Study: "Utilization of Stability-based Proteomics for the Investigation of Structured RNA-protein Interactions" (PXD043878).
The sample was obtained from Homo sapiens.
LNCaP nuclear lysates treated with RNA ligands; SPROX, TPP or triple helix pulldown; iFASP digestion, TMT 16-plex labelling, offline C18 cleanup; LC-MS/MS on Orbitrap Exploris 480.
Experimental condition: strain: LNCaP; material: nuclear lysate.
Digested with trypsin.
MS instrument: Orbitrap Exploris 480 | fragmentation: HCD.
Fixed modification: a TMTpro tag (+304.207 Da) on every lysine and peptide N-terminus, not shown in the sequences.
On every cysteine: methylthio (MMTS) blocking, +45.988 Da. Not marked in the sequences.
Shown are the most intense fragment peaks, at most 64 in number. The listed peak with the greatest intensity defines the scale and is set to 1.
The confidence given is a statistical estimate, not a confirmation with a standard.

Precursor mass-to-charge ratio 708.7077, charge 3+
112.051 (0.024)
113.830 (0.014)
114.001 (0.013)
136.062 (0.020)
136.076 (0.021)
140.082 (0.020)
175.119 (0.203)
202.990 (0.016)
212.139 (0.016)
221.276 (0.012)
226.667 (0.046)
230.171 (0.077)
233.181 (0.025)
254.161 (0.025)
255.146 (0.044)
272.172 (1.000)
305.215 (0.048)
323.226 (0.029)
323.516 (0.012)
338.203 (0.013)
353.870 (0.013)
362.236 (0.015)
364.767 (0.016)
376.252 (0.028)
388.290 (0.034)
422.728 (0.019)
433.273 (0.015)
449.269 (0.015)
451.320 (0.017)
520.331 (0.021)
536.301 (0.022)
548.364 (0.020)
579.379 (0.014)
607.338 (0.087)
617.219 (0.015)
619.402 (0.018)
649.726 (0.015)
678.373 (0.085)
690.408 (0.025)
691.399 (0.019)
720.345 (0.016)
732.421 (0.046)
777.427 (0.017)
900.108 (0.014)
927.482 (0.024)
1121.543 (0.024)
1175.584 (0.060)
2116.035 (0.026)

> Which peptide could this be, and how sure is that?
GSSAAPGSSDKPSDPR
How sure: very high, 99%

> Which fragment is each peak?
175.119 is y1+, 254.161 is y2-H2O+, 255.146 is y2-NH3+, 272.172 is y2+, 305.215 is intact tag, 362.236 is b1+, 449.269 is b2+, 536.301 is b3+, 607.338 is b4+, 678.373 is b5+, 732.421 is internal-SDKP, 777.427 is b11++, 1121.543 is b10+

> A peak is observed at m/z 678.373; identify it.
m/z 678.373 = b5+; the first 5 residues (GSSAA), charge 1+.